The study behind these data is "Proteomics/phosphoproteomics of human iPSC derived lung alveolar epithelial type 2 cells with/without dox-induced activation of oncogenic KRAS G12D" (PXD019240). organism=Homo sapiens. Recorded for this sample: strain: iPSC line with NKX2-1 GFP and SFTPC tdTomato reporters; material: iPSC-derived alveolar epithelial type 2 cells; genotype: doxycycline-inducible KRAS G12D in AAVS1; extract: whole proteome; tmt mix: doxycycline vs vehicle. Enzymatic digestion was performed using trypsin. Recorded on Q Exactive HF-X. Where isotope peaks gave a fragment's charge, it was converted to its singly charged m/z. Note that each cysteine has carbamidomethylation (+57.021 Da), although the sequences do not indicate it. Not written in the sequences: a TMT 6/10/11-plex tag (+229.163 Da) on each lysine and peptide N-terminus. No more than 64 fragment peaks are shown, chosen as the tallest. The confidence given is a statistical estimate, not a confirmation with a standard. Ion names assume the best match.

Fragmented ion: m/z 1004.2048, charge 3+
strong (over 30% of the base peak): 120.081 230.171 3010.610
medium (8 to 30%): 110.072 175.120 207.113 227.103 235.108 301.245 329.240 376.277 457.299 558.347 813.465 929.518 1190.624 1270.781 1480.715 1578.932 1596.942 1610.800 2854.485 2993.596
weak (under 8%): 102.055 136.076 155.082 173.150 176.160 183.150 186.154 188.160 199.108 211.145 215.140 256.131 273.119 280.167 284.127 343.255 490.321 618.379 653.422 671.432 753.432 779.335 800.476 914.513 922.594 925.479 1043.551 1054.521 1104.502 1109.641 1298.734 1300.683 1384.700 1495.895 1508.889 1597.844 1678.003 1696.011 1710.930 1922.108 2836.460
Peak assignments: 102.055 Imm-E | 120.081 Imm-F | 230.171 intact tag | 301.245 a(1) | 329.240 b(1) | 376.277 y(1) | 457.299 b(2) | 490.321 y(2) | 558.347 b(3) | 618.379 y(3) | 653.422 b(4)-H2O | 671.432 b(4) | 800.476 b(5) | 925.479 y(5) | 929.518 b(6) | 1054.521 y(6) | 1300.683 b(9) | 1597.844 y(9) | 1710.930 y(10) | 3010.610 precursor
Suggested sequence: VQTLEELEELGKEECFQNK
Estimated probability: 0.99
Mods: only the fixed ones
Formula: C123[13C]12H219N28[15N]3O43S
Explained intensity: 49%
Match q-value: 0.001
Protein: U3 small nucleolar RNA-associated protein 14 homolog A (UTP14A, Q9BVJ6)
Organism: Homo sapiens